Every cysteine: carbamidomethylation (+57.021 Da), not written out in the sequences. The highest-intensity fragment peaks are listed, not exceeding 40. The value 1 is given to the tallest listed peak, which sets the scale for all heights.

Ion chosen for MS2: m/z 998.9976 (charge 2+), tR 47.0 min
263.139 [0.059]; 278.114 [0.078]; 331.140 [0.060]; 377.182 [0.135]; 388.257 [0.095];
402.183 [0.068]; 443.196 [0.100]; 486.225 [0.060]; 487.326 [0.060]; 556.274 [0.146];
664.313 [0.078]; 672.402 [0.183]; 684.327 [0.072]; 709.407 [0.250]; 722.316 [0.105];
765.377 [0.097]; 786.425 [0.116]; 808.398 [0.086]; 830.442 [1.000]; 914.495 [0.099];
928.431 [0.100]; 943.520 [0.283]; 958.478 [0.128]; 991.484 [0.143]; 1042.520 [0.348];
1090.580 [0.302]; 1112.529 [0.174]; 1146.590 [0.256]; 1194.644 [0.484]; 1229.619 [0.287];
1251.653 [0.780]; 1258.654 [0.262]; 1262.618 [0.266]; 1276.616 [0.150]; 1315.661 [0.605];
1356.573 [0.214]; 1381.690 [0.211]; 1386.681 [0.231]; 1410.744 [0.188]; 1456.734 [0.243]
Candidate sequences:
1. VYNFSAGPAM(+15.99)LPMDVLQK | 0.99
PTMs: oxidation on M10
Elemental formula: C90H141N21O26S2
Theoretical neutral mass: 1995.9798 Da
Mass error: +0.4 ppm
Intensity explained: 39%
Backbone bonds with an ion: 9 of 17
Source protein: Phosphoserine aminotransferase (PPAR00522_LOCUS22059, A0A7S0VRF6)
Precursor neutral mass: 1995.981 Da
Annotation:
263.139: b2
377.182: b3
388.257: y3
443.196: int PMDV
487.326: y4
664.313: b6-H2O
722.316: b7-NH3
830.442: y7
943.520: y8
1090.580: y9
1258.654: y11
1315.661: y12
1456.734: y14-NH3

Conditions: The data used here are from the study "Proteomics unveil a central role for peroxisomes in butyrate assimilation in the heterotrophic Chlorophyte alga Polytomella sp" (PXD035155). Biological source: Polytomella sp. SAG 198.80. Sample conditions: strain: SAG 198.80; material: cells; medium: HBP medium with butyrate (1 gC/L); time: exponential growth phase. Cleaved with trypsin. Instrument | Q Exactive HF.